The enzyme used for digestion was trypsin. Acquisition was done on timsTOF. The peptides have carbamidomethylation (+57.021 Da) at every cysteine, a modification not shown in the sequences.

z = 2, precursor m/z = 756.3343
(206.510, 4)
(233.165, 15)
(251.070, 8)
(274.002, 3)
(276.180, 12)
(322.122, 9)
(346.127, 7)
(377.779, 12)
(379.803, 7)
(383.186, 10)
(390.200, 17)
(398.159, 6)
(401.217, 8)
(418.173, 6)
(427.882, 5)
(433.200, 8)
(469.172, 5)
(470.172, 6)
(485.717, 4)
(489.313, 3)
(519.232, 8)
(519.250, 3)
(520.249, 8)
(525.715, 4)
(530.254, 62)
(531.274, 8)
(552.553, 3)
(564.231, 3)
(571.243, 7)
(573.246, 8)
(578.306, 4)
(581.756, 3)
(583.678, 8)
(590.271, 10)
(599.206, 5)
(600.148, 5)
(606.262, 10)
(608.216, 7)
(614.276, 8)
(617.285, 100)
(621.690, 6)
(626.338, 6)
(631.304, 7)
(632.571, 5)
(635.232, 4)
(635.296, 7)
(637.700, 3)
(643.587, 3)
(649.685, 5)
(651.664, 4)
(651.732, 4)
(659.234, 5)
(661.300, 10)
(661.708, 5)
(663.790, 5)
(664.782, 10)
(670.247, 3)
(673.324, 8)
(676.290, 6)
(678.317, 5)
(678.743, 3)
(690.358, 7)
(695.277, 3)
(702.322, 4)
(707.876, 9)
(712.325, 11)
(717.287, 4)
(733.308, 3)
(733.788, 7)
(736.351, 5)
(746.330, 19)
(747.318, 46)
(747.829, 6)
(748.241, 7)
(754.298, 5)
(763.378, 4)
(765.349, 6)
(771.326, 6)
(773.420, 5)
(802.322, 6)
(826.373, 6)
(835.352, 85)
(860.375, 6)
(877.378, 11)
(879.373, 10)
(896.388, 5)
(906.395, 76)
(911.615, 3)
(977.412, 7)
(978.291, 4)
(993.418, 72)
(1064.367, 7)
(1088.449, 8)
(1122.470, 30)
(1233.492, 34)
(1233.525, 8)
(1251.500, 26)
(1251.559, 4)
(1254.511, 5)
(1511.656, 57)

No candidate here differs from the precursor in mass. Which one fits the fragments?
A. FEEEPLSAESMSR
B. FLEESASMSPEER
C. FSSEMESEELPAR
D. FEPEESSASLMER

B fits best.

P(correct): 99%
Explained peaks:
433.20	y3
530.25	y4
617.29	y5
835.35	y7
418.17	y7^2
906.40	y8
993.42	y9
1122.47	y10
1251.50	y11
390.20	b3
519.25	b4
606.26	b5
1233.49	y11-H2O
746.33	b7-H2O
877.38	b8-H2O
233.17	a2
747.32	parent-H2O^2
747.83	parent-NH3^2
1511.66	parent